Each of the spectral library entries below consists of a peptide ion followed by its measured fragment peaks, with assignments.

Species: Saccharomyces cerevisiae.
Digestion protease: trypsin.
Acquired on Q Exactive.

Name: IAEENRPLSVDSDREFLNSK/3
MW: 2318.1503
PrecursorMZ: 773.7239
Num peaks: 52
185.09 15
185.13 52 b2
185.16 12
203.10 11
213.16 10
216.13 13 y2-H2O
234.14 80 y2
245.08 20
298.17 49 int. PLS
314.17 9 b3
316.19 20
348.19 39 y3
384.15 17
391.23 10
447.24 17 y7++
513.31 31
517.26 10
523.21 10
539.76 11 y9-NH3++
548.27 50 y9++
608.33 10
711.31 13
713.36 10 b6
760.84 12
767.71 12 prec-H2O+++
768.05 29 prec-NH3+++
801.35 15
845.43 31
915.43 13
915.95 11
929.95 41 b16++
946.48 15
972.49 14
973.48 11
986.48 40 b17++
987.47 16
994.98 14 y17-NH3++
1043.51 49 b18++
1060.01 14
1061.49 65
1062.51 16
1068.03 18 y18++
1068.51 11
1073.03 14
1087.52 53
1095.03 32 y19-NH3++
1103.53 44 y19++
1111.53 13
1132.53 100
1224.62 71 b11
1231.60 35
1427.68 13
Assignment confidence: very high, 99%

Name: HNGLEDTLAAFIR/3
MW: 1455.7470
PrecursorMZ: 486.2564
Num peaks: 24
110.07 7 imm(H)
120.08 33 imm(F)
123.04 16
129.10 21
133.08 8
157.10 5
157.13 5
175.12 15 y1
209.08 25
252.11 16 b2
288.20 5 y2
290.15 6 int. AAF
323.14 8
422.21 14 b4
435.27 36 y3
442.30 27
506.31 64 y4
551.25 19 b5
577.34 100 y5
666.28 24 b6
667.28 6
690.42 17 y6
749.32 38 b7-H2O
767.33 24 b7
Assignment confidence: very high, 99%

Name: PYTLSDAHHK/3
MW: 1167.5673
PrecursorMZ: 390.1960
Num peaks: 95
84.04 11
84.08 39 imm(K-NH3)
86.10 100 imm(L/I)
87.06 2
88.04 3 imm(D)
91.05 2
100.08 3
101.07 3
102.05 2
110.07 20 imm(H)
112.09 2
115.09 3
117.10 1
120.08 32
128.08 2
129.10 36 y1-H2O
130.09 14 y1-NH3
136.07 35 imm(Y)
143.08 3
143.12 3
147.11 25 y1
149.02 8
156.08 3
158.09 3
159.08 2
165.07 2
169.10 2
173.13 18
175.12 20
185.16 2
186.12 2
187.14 26
192.10 8
201.12 3
204.13 3
215.14 6
223.15 3
231.14 2
233.13 23 a2
233.16 35
237.12 11
237.63 2
244.16 2
246.18 5
246.64 2 y4++
247.11 2
251.10 5
251.15 5
254.15 3
258.14 5
261.12 9 b2
261.16 7
265.12 5
266.16 7 y2-H2O
275.12 6
283.17 2
284.17 10 y2
303.18 2
324.18 3
326.18 2
327.20 6
333.19 11
344.16 2 b3-H2O
344.21 3
349.20 6
355.20 9
360.23 3
362.17 10 b3
371.19 2
373.19 2
411.16 6 int. SDAH
421.23 3 y3
428.25 9
431.23 3
461.28 2
468.28 6
475.25 2 b4
488.31 5
492.26 3 y4
501.28 2
503.33 6
518.30 73
520.22 2
546.26 2
548.22 5
551.28 3
580.27 7
608.29 2
643.31 15
662.31 3
665.37 48
676.31 6 y6-H2O
679.33 3
694.32 18 y6
807.40 10 y7
Assignment confidence: very high, 99%